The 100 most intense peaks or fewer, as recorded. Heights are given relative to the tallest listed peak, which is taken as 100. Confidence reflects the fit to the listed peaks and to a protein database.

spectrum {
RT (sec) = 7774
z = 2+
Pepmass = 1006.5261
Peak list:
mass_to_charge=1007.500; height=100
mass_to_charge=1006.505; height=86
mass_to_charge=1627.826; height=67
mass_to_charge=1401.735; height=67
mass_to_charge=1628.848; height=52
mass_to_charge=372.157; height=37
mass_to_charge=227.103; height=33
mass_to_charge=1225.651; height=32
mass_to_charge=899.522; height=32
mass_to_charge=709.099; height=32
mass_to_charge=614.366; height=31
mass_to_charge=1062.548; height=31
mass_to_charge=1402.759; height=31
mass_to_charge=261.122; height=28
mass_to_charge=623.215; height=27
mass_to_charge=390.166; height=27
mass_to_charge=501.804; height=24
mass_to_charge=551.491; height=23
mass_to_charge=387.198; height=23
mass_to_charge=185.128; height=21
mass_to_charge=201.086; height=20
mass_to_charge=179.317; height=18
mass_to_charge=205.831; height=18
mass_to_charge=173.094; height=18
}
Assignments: y6 at 614.366, y8 +WV at 899.522, y9 +Y at 1062.548, y12 +PEI at 1401.735, y14 +PE at 1627.826, b2 +AL at 185.128, internal WVT at 387.198
Candidates, best first:
1. ALAEPEPEIYWVTPAGLR - fairly confident, 90%
Modifications: none | Chemical formula: C94H142N22O27 | Precursor mass error: -1.9 ppm | Intensity explained: 31% | Bonds covered: 6 of 17 | Protein match: Leucine-rich repeat neuronal protein 2 (LRRN2, O75325) | Location: 447-464 | Neutral mass: 2011.038 Da | Order taken from the database: A1-L2, A3-E4, P5-E6, P7-I9, W11-V12, T13-R18

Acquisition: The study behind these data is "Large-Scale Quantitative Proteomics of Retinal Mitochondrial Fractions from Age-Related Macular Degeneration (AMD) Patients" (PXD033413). Derived from Homo sapiens. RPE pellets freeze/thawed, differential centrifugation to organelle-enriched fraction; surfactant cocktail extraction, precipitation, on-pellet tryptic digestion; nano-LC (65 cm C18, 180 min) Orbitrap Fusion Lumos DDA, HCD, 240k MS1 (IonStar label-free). The sample was digested using trypsin. Recorded on Orbitrap Fusion Lumos.